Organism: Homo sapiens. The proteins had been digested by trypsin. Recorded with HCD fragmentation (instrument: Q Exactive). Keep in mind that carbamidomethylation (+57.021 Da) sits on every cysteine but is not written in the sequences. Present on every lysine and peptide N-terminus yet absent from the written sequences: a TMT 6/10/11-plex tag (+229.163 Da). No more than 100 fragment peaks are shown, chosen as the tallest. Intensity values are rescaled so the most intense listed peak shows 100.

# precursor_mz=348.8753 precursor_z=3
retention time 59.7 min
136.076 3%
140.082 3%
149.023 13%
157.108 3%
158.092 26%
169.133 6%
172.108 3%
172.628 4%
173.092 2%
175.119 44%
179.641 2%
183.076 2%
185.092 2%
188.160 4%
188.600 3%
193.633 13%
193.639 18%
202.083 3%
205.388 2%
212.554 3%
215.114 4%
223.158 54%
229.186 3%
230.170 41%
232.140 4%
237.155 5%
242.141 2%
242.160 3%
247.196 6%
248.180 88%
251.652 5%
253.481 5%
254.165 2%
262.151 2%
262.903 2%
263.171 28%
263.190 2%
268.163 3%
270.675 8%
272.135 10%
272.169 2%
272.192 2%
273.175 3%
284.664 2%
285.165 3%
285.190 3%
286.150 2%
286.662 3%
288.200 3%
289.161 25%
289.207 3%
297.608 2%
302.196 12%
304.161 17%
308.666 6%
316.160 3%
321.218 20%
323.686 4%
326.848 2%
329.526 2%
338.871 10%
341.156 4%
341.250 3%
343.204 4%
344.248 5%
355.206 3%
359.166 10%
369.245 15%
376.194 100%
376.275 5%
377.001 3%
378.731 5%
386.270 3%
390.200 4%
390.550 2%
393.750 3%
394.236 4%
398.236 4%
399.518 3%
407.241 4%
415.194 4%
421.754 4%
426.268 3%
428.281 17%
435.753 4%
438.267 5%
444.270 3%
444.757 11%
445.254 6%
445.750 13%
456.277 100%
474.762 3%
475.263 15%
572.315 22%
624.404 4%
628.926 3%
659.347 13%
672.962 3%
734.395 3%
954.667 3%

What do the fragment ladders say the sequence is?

With m/z 348.8753 and charge 3+, the precursor has a neutral mass of 1043.604 Da.

Here is the y series, read from the C-terminus and starting from water plus a proton (19.018):
y1 175.119: +156.101 = R
y2 232.140: +57.021 = G
y3 289.161: +57.021 = G
y4 376.194: +87.033 = S
y5 475.263: +99.069 = V
y6 572.315: +97.052 = P
y7 659.347: +87.032 = S
What remains between the final y ion and the whole peptide (MH+)? 385.26 = R with the terminal +229.16

The spectrum is assigned to RSPVSGGR, calculated mass 1043.604 Da.

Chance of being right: 99%
Peak identities: 175.119 y1; 232.140 y2; 289.161 y3; 376.194 y4; 188.600 y4^2; 475.263 y5; 572.315 y6; 286.662 y6^2; 659.347 y7; 386.270 b1; 193.639 b1^2; 237.155 b2^2; 378.731 b5^2; 407.241 b6^2; 435.753 b7^2; 157.108 y1-H2O; 158.092 y1-NH3; 215.114 y2-NH3; 272.135 y3-NH3; 359.166 y4-NH3; 456.277 b2-NH3; 398.236 b6-H2O^2; 185.092 int. SP; 202.083 int. SGG; 230.170 whole tag